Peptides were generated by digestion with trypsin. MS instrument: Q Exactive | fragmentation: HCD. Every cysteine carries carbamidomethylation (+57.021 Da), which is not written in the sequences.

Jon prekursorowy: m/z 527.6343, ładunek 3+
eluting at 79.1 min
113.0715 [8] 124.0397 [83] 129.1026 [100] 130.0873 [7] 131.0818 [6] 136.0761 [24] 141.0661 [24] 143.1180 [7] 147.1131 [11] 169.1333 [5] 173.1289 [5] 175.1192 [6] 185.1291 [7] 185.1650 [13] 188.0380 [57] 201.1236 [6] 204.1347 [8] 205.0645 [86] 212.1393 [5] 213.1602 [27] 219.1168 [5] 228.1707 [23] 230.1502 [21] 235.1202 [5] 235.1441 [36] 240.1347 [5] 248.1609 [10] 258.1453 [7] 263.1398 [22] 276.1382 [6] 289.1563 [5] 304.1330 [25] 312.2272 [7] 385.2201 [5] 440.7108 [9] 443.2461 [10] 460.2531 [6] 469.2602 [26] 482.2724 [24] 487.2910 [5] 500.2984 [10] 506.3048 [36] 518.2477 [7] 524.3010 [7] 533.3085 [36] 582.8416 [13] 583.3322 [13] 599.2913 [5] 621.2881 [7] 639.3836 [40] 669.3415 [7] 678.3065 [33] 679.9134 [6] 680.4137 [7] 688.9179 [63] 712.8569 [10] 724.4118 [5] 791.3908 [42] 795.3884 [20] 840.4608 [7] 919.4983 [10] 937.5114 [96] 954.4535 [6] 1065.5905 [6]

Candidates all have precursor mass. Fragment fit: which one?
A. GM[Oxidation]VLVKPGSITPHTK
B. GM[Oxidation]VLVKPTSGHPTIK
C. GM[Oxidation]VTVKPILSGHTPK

Choice A (GM[Oxidation]VLVKPGSITPHTK). Matched b and y ions per candidate: 14 for A, 11 for B and 6 for C.

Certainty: almost certain
Assignments:
| m/z | ion |
|---|---|
| 129.1026 | y1-H2O |
| 130.0873 | y1-NH3 |
| 141.0661 | b2-CH4SO |
| 147.1131 | y1 |
| 173.1289 | internal SI-CO |
| 185.1650 | internal VL-CO |
| 201.1236 | internal SI |
| 205.0645 | b2 |
| 213.1602 | internal VL |
| 228.1707 | internal VK |
| 230.1502 | y2-H2O |
| 235.1202 | internal PH |
| 240.1347 | b3-CH4SO |
| 248.1609 | y2 |
| 258.1453 | internal GSI |
| 276.1382 | a3 |
| 304.1330 | b3 |
| 312.2272 | internal VLV |
| 385.2201 | y3 |
| 443.2461 | b9^2 |
| 460.2531 | y9-H2O^2 |
| 469.2602 | y9^2 |
| 482.2724 | y4 |
| 524.3010 | y10-H2O^2 |
| 533.3085 | y10^2 |
| 582.8416 | y11^2 |
| 639.3836 | y12^2 |
| 679.9134 | y13-H2O^2 |
| 680.4137 | y13-H2O^2 iso1 |
| 688.9179 | y13^2 |
| 724.4118 | b7-NH3 |
| 840.4608 | y8 |
| 919.4983 | y9-H2O |
| 937.5114 | y9 |
Apparently also in the isolation window: VYLGDETTR, 2+, precursor 527.26. Ions: y1 175.1192, b2 263.1398, y5 621.2881, y6 678.3065, y7 791.3908, y8 954.4535